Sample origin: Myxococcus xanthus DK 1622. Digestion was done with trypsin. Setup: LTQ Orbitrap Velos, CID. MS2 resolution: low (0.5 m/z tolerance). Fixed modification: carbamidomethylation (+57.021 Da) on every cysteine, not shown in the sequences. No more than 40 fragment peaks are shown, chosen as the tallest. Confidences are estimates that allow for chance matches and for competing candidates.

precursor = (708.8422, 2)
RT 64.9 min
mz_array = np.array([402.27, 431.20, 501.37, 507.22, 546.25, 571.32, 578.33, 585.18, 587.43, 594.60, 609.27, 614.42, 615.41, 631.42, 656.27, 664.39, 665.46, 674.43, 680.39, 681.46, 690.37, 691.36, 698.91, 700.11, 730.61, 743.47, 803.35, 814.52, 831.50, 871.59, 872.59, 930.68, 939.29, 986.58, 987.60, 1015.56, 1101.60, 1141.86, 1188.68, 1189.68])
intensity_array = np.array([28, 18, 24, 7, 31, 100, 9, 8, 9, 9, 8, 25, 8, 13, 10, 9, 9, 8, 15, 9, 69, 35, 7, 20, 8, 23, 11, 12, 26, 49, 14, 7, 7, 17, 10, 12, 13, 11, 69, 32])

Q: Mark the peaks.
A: 402.27 is y3 +LNR | 501.37 is y4 +V | 614.42 is y5 +L | 743.47 is y6 +E | 814.52 is y7 +A | 871.59 is y8 +G | 986.58 is y9 +D | 1101.60 is y10 +D | 1188.68 is y11 +S | 431.20 is b4 | 546.25 is b5 +D | 674.43 is b7 +GA | 803.35 is b8 +E | 1015.56 is b10 +LV | 585.18 is b6-H2O | 656.27 is b7-H2O | 700.11 is parent-H2O^2+ | 615.41 is y5 isotope | 872.59 is y8 isotope | 987.60 is y9 isotope | 1189.68 is y11 isotope

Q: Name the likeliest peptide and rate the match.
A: {"PMSDDGAELVLNR": "firm"}

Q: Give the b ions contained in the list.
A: b4, b5, b7, b8 and b10.